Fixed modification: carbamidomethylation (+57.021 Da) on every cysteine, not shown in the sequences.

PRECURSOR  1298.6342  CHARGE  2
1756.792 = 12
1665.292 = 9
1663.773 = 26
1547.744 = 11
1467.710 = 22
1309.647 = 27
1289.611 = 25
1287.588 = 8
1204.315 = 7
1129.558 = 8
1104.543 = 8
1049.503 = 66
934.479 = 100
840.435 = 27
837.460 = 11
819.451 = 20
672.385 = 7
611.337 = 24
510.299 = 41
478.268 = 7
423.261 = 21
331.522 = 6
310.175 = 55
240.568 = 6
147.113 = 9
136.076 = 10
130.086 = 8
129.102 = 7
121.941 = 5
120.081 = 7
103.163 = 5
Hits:
- SLARLMFN[+0.9840]DFLSASSDTQTSLYK	very high, 99%
PTMs: deamidation on N8
Formula: C114H178N28O39S
Monoisotopic mass: 2595.2527 Da
Mass error: +0.5 ppm
Explained intensity: 85%
Source protein: Hydroxymethylglutaryl-CoA synthase, mitochondrial (HMGCS2, P54868)
Residues: 311-333
Organism: Homo sapiens
Observed mass: 2595.254 Da
Peaks accounted for:
  120.081 Imm-F
  129.102 y1-H2O
  130.086 y1-NH3
  136.076 Imm-Y
  147.113 y1
  310.175 y2
  423.261 y3
  510.299 y4
  611.337 y5
  672.385 b6
  819.451 b7
  840.435 y7
  934.479 b8
  1049.503 b9
  1129.558 y10
  1287.588 y12
  1289.611 precursor-H2O^2
  1309.647 b11
  1467.710 b13
  1547.744 y14
  1756.792 b16

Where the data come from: The sample was taken from Homo sapiens. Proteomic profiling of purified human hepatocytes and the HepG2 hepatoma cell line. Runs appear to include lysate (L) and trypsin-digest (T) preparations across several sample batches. Conditions of this sample: method: Q Exactive, LC-MS/MS. Protease: trypsin. Note that fragmentation was by HCD.